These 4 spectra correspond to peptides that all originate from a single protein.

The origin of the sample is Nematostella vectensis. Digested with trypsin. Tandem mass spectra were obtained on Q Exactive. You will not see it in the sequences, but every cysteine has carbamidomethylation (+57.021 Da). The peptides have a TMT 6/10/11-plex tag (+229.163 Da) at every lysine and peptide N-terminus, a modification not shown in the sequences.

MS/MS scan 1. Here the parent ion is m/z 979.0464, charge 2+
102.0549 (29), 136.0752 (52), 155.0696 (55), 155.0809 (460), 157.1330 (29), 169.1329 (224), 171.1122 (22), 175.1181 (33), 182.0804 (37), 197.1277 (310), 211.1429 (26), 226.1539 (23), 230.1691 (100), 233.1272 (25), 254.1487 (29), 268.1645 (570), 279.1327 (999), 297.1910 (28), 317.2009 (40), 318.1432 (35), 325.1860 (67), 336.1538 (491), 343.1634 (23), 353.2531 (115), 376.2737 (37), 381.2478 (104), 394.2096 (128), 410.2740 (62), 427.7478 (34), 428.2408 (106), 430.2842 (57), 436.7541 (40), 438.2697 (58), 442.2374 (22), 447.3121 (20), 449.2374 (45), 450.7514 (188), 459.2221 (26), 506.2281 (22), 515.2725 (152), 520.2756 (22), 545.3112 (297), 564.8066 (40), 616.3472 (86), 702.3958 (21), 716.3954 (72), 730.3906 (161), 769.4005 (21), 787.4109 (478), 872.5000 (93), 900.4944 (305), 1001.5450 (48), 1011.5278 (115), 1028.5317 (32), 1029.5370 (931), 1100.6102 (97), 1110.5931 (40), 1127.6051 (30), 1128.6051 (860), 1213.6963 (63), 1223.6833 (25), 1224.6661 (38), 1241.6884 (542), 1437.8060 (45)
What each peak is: {"102.0549": "Imm-E", "136.0752": "Imm-Y", "155.0809": "int GP", "169.1329": "int PV-CO", "171.1122": "int GI", "182.0804": "y1", "197.1277": "int PV", "211.1429": "int IP", "230.1691": "intact tag", "268.1645": "int PVA", "279.1327": "y2", "317.2009": "b1", "318.1432": "y3-H2O", "336.1538": "y3", "381.2478": "int IPVA", "430.2842": "b2", "438.2697": "int PVAIG", "449.2374": "y4", "520.2756": "y5", "545.3112": "b3", "616.3472": "b4", "702.3958": "a5", "716.3954": "y7", "730.3906": "b5", "769.4005": "b6-H2O", "787.4109": "b6", "872.5000": "a7", "900.4944": "b7", "1001.5450": "a8", "1011.5278": "b8-H2O", "1029.5370": "b8", "1100.6102": "a9", "1110.5931": "b9-H2O", "1128.6051": "b9", "1213.6963": "a10", "1223.6833": "b10-H2O", "1224.6661": "b10-NH3", "1241.6884": "b10", "1437.8060": "b12"}
Top hit: SLDANGIEVIPVAIGPY
Estimated confidence: almost certain, 99%

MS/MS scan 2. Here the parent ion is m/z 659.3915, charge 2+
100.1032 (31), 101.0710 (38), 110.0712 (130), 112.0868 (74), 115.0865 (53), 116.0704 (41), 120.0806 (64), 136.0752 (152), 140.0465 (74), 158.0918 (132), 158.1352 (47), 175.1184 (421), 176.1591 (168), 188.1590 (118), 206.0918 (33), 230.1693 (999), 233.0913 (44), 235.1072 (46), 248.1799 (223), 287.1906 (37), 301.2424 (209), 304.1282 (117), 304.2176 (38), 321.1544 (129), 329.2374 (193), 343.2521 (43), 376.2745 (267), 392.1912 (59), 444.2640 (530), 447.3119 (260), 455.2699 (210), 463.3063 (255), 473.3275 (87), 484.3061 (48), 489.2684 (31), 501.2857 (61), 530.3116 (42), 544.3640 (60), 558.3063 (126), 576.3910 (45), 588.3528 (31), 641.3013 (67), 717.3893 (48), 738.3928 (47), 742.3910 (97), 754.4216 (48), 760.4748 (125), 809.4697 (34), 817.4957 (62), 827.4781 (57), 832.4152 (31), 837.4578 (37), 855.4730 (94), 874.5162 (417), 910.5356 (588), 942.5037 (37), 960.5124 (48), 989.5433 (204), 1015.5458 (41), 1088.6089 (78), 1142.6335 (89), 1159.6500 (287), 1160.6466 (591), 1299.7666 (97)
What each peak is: {"230.1693": "intact tag", "301.2424": "a1", "329.2374": "b1", "376.2745": "y1", "444.2640": "b2", "463.3063": "y2", "501.2857": "b3", "530.3116": "a4", "558.3063": "b4", "576.3910": "y3", "742.3910": "b6", "760.4748": "y5", "817.4957": "y6", "827.4781": "a7", "837.4578": "b7-H2O", "855.4730": "b7", "874.5162": "y7", "942.5037": "b8", "989.5433": "y8"}
Top hit: VN[Deamidated]GGPSISK
Estimated confidence: almost certain, 99%

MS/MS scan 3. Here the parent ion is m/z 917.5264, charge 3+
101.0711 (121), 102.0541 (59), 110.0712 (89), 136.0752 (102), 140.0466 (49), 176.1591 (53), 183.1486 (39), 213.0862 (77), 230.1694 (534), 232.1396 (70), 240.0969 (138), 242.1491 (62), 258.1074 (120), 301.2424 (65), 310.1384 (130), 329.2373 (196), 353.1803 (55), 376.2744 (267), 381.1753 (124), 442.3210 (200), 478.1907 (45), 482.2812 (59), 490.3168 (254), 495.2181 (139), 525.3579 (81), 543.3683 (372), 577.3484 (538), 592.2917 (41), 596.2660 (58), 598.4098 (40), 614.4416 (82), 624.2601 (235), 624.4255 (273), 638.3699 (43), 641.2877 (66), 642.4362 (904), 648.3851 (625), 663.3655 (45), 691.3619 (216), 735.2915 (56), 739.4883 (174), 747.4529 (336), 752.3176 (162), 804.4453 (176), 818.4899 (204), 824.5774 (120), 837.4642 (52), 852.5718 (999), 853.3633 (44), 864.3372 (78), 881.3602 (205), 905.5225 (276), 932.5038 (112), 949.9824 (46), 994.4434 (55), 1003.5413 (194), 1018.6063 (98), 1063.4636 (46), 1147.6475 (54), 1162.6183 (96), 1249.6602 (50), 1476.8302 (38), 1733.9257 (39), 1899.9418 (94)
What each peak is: {"101.0711": "Imm-Q", "102.0541": "Imm-E", "213.0862": "int PD", "230.1694": "intact tag", "240.0969": "int EQ-H2O", "242.1491": "int AVA", "258.1074": "int EQ", "301.2424": "a1", "310.1384": "int PPD", "329.2373": "b1", "376.2744": "y1", "381.1753": "int PPDA", "442.3210": "b2", "490.3168": "y2", "495.2181": "int PPDAN", "525.3579": "b3-H2O", "543.3683": "b3", "577.3484": "y3", "614.4416": "a4", "624.2601": "int PPDANE", "624.4255": "b4-H2O", "642.4362": "b4", "648.3851": "y4", "739.4883": "b5", "747.4529": "y5", "818.4899": "y6", "824.5774": "a6", "852.5718": "b6", "905.5225": "y7", "949.9824": "y16^2+", "1018.6063": "y8", "1147.6475": "y9"}
Top hit: VITVPIPPDANEQELSAVASNK
Estimated confidence: highly likely, 90%

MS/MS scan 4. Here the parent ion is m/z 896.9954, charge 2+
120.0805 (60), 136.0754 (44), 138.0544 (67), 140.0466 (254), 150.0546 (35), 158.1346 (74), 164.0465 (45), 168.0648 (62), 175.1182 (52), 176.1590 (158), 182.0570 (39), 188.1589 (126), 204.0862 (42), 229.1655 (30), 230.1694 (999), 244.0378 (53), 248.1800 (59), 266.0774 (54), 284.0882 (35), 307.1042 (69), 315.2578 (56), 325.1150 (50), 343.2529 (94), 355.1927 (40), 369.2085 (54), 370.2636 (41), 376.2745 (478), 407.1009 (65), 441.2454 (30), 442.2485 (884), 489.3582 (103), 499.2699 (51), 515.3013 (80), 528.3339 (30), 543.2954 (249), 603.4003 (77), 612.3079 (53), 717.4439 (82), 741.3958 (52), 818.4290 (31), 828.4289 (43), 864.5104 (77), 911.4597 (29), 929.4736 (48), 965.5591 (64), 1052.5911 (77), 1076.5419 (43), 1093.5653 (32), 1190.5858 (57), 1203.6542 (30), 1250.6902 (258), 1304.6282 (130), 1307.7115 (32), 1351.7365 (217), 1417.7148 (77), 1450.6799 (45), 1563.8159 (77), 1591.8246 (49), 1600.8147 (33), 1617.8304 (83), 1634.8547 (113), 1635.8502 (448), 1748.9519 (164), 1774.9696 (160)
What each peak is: {"120.0805": "Imm-F", "230.1694": "intact tag", "376.2745": "y1", "442.2485": "b2", "489.3582": "y2", "515.3013": "a3", "543.2954": "b3", "603.4003": "y3", "717.4439": "y4", "741.3958": "b5", "828.4289": "b6", "864.5104": "y5", "911.4597": "b7-H2O", "929.4736": "b7", "965.5591": "y6", "1052.5911": "y7", "1076.5419": "b8", "1190.5858": "b9", "1250.6902": "y9", "1304.6282": "b10", "1351.7365": "y10", "1417.7148": "b11"}
Top hit: PDTPTSTFNNIK
Estimated confidence: almost certain, 99%

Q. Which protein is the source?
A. VWFA domain-containing protein (NEMVEDRAFT_v1g207953, A7S7E3).